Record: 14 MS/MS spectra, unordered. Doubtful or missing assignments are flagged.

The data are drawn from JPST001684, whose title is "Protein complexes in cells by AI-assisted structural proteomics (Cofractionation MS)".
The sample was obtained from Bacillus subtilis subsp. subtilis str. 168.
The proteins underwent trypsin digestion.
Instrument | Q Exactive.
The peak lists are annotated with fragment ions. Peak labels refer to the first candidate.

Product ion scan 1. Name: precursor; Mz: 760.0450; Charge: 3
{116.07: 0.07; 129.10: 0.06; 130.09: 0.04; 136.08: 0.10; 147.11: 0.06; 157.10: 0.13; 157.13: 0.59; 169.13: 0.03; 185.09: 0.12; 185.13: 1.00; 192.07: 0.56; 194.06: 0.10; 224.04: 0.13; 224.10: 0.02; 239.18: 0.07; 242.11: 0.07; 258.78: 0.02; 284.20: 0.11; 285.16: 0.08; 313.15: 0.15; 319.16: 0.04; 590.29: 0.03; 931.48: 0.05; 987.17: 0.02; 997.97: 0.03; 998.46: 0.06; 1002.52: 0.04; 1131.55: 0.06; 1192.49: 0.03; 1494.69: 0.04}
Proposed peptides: unassigned

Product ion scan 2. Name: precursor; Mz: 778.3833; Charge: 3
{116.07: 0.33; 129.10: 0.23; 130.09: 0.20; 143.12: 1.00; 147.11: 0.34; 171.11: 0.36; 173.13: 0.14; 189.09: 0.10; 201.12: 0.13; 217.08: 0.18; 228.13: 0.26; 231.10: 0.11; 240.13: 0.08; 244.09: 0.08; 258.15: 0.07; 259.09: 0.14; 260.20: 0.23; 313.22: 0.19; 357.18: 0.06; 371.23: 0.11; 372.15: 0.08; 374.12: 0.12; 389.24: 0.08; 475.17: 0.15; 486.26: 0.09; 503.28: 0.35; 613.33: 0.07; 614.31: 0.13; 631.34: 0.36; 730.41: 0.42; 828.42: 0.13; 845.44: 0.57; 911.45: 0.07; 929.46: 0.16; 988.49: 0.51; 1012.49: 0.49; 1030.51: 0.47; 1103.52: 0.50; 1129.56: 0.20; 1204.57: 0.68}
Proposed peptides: no peptide assigned

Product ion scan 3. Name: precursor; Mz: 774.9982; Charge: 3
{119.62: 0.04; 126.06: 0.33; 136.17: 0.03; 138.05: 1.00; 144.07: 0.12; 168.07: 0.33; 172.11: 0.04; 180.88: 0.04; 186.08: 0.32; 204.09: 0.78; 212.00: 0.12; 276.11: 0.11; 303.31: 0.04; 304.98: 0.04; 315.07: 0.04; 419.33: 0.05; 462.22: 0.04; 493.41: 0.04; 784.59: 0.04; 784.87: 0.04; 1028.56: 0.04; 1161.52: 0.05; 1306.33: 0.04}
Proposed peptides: not identified

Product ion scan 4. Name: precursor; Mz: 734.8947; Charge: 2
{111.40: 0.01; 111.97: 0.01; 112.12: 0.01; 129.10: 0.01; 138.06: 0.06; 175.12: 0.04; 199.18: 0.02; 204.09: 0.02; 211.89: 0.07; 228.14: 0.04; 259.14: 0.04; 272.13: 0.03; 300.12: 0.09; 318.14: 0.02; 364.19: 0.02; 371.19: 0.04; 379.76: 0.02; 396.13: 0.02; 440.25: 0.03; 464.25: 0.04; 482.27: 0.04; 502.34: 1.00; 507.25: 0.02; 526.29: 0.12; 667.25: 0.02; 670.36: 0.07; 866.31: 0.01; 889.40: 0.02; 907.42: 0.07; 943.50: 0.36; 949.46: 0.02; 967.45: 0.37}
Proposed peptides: no confident match

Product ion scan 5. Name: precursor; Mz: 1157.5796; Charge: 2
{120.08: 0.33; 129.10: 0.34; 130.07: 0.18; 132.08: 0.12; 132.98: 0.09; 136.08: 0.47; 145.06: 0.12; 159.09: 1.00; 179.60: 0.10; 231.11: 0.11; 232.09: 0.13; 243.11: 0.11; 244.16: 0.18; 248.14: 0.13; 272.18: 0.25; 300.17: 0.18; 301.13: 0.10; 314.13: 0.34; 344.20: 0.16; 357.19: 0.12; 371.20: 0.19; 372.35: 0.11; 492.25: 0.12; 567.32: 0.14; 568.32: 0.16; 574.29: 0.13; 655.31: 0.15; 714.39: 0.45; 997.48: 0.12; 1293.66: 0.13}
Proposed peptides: no confident match

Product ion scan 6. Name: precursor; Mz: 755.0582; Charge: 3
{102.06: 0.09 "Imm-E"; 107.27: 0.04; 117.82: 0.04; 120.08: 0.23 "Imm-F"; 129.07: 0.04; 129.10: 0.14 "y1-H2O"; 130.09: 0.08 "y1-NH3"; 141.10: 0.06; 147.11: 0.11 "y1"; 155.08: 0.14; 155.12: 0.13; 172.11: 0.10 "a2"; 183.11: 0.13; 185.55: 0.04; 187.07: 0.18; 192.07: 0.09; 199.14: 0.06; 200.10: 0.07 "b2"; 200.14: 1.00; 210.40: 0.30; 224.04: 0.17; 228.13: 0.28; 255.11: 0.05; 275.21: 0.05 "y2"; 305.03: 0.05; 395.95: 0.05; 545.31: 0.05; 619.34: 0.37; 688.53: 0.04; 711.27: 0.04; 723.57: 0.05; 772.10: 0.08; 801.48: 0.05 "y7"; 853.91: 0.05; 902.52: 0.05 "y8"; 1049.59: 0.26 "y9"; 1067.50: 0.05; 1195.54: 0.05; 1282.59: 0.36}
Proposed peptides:
1. QAGEDNNSISVVFTLDNAIKK	90%
Mods: none; Formula: C97H159N27O35; Share of listed intensity explained: 24%; Bond coverage: 6 of 20

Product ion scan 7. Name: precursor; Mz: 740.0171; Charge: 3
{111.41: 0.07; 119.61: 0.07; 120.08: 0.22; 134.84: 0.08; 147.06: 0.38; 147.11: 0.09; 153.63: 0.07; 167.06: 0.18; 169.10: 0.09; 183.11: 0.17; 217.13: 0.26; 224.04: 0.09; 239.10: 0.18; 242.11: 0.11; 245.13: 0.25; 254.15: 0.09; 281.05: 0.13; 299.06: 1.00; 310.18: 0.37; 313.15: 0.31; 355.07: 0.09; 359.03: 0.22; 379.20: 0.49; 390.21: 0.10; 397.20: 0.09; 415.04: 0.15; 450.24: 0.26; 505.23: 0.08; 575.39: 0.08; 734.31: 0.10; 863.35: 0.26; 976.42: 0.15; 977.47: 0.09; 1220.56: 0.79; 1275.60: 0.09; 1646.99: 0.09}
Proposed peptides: no peptide assigned

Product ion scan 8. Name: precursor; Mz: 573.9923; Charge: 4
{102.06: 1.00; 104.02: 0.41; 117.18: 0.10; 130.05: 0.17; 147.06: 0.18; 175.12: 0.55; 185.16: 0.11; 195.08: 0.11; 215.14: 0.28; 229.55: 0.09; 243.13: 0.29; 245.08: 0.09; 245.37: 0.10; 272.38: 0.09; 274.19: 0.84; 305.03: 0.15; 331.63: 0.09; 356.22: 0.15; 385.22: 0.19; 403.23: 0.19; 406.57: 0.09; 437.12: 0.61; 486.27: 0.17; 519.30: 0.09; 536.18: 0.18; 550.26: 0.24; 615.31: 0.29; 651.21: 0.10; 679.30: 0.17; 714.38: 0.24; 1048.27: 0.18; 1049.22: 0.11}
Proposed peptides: no confident match

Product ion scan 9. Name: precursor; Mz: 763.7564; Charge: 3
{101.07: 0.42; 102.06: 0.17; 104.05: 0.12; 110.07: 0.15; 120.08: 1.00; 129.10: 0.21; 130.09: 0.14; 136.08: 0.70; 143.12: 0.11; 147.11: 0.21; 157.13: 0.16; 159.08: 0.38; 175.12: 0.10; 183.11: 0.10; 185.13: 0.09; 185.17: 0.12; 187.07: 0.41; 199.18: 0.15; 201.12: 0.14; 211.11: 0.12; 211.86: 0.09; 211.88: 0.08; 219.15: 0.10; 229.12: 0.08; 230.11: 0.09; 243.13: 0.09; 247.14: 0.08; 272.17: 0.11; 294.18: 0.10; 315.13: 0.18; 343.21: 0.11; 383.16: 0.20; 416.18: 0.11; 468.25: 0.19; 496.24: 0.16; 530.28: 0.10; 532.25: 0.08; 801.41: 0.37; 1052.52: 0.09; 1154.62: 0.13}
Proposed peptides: unknown

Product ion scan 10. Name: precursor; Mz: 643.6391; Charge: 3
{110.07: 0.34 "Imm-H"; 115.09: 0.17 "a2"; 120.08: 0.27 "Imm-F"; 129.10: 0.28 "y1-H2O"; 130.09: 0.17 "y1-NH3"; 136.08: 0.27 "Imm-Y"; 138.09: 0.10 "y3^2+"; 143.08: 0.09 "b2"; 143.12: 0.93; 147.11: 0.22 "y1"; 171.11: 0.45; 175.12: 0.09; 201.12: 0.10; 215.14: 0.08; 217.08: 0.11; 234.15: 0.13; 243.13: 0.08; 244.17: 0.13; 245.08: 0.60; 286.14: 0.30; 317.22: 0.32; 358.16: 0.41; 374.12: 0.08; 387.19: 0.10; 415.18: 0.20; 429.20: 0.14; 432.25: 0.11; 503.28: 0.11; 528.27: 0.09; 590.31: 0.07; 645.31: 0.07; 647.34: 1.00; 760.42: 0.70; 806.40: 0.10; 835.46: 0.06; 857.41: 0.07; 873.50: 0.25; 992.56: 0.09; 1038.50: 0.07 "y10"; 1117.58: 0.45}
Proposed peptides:
1. AADEEVYIAFTGHYSAGK	40%

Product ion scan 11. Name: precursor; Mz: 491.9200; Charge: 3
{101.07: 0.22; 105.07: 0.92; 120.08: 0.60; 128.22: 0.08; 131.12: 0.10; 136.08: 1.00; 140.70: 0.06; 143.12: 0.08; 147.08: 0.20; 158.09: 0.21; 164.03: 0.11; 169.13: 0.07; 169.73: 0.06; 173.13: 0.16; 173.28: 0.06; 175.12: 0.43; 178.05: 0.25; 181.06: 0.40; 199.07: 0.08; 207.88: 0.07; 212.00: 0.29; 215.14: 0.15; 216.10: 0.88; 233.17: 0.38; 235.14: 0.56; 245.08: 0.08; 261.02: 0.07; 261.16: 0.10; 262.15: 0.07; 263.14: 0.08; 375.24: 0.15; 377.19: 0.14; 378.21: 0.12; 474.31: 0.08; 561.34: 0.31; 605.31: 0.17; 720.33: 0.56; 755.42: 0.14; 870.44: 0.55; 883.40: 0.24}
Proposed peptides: unassigned

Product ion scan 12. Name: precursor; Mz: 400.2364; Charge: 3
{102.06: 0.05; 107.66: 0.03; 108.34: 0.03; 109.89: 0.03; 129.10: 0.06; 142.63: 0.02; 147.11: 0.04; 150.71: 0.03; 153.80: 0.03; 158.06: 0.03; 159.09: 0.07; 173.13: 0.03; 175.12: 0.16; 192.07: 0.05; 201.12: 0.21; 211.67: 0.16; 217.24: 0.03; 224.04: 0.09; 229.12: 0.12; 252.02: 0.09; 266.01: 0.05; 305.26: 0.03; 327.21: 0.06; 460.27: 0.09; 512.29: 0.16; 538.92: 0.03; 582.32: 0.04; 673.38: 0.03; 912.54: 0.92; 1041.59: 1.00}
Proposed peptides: no peptide assigned

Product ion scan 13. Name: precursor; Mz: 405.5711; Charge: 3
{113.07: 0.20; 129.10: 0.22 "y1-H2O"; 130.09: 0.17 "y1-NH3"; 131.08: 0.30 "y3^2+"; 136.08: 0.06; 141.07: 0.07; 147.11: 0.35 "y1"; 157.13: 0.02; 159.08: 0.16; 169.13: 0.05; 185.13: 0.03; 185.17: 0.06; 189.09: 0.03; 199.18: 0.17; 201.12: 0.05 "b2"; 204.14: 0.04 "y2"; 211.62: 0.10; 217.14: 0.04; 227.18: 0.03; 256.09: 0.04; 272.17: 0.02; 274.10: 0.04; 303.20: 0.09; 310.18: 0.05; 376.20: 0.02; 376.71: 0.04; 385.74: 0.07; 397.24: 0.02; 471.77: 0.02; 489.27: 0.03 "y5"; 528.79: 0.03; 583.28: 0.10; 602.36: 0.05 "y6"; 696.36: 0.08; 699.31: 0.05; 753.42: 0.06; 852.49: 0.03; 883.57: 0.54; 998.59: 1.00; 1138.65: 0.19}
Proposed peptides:
1. SLEIK(ac)LDIGGK	50%
2. (ac)-SLEIKLDIGGK	35%

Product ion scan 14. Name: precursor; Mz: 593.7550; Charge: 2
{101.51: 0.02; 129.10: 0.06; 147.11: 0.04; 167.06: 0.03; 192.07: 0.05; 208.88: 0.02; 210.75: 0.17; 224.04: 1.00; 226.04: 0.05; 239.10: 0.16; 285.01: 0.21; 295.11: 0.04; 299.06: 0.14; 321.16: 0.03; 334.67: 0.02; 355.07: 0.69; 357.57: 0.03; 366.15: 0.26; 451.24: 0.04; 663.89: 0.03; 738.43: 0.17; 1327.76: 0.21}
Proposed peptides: unknown